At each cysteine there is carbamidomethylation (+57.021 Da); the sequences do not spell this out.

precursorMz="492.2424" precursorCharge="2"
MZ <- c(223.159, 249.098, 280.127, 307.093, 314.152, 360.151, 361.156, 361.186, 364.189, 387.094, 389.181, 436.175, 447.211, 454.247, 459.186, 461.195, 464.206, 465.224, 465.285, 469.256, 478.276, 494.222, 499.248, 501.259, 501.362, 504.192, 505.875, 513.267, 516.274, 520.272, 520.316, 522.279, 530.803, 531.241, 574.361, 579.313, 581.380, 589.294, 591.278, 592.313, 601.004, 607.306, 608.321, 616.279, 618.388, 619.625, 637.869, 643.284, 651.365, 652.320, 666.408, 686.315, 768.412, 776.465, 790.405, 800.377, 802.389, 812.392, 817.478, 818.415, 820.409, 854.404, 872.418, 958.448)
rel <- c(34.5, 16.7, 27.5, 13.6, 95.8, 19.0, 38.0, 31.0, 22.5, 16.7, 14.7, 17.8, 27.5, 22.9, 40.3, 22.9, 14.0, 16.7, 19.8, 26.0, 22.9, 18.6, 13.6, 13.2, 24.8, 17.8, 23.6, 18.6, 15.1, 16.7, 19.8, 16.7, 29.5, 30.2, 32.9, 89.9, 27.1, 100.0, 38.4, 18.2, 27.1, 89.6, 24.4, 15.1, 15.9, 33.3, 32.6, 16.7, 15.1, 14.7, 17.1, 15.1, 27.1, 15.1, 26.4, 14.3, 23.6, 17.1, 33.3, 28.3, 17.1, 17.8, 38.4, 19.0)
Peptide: KYDLSPNF
Assignment confidence: 0.98
Chemical formula: C46H66N10O14; Calculated mass: 982.4760 Da; Mass error: -5.8 ppm; Share of listed intensity explained: 26%; Cleavages seen: 4 of 7
Annotation: 280.127 -> y2, 360.151 -> y3-NH3, 389.181 -> b3-H2O, 464.206 -> y4, 520.272 -> b4, 579.313 -> a5, 589.294 -> b5-H2O, 607.306 -> b5, 790.405 -> a7, 800.377 -> b7-H2O, 818.415 -> b7

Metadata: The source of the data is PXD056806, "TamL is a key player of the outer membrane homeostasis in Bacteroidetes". Material from Flavobacterium johnsoniae was analysed. Recorded for this sample: medium: CYE medium. Protein digestion was performed with trypsin. Measured on timsTOF Pro.